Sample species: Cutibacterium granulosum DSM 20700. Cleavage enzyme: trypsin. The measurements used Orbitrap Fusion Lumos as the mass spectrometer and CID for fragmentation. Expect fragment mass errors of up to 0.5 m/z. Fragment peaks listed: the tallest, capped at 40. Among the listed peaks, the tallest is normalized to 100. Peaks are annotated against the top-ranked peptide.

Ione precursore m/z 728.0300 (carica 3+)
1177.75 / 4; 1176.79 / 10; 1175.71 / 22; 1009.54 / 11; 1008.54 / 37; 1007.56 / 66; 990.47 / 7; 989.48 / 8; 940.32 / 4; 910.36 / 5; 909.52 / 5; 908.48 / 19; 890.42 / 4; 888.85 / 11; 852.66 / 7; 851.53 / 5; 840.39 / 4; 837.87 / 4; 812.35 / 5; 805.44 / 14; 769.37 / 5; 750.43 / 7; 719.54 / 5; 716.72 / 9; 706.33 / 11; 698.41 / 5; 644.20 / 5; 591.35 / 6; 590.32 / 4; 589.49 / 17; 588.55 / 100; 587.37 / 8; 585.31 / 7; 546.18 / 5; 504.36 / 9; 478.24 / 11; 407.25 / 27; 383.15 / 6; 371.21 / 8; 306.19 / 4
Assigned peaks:
- 306.19: y2 +MR
- 407.25: y3 +T
- 478.24: y4 +A
- 591.35: y5 +L
- 706.33: y6 +D
- 805.44: y7 +V
- 1175.71: y10 +PC(+57.02)I
- 588.55: y10^2+
- 716.72: y13^2+ +TGV
- 750.43: b6
- 851.53: b7 +T
- 908.48: b8 +G
- 1007.56: b9 +V
- 504.36: b9^2+
- 888.85: b16^2+
- 585.31: b5-H2O
- 890.42: b8-H2O
- 989.48: b9-H2O
- 909.52: b8 isotope
- 1008.54: b9 isotope
- 1176.79: y10 isotope
Call: VIM(+15.99)QDFTGVPC(+57.02)IVDLATMR
Certainty: 99%
Could also be: none in contention
Elemental formula: C94H156N24O29S3
Theoretical neutral mass: 2181.0632 Da
Matched intensity: 77%
Cleavages seen: 10 of 18
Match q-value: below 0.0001
Protein match: Aconitate hydratase (acnA, U1GJL3)
Organism: Cutibacterium granulosum
Order taken from the database: V1-F6, P10-I12, M18-R19